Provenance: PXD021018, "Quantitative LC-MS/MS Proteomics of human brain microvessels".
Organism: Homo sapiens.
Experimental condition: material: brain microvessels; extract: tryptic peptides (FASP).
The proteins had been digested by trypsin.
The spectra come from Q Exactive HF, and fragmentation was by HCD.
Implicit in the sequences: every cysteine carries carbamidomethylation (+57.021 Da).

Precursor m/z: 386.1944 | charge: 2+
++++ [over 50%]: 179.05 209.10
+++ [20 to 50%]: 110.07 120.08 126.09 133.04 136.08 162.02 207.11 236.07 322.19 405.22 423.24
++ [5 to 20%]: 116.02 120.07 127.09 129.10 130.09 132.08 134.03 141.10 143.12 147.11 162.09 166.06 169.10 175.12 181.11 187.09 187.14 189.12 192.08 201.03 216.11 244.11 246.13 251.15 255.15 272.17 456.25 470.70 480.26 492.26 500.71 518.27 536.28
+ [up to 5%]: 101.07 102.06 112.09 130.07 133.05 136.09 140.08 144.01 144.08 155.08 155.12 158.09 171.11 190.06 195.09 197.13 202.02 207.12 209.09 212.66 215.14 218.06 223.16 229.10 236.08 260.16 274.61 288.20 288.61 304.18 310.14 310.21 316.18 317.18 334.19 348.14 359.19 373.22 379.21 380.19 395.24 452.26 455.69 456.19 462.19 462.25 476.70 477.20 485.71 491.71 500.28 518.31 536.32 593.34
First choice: AHITLGC, probability 0.95
Modifications: only the fixed ones
Molecular formula: C32H54N10O10S
Intensity explained: 40%
Precursor neutral mass: 770.374 Da
Residues whose order the peaks leave open: A1-H2
Peaks accounted for:
110.07	immonium H
133.04	immonium C(cam)
179.05	y_1
181.11	a_2
209.10	b_2
218.06	y_2-H2O
236.07	y_2
304.18	b_3-H2O
322.19	b_3
395.24	a_4
405.22	b_4-H2O
423.24	b_4
518.31	b_5-H2O
536.32	b_5
593.34	b_6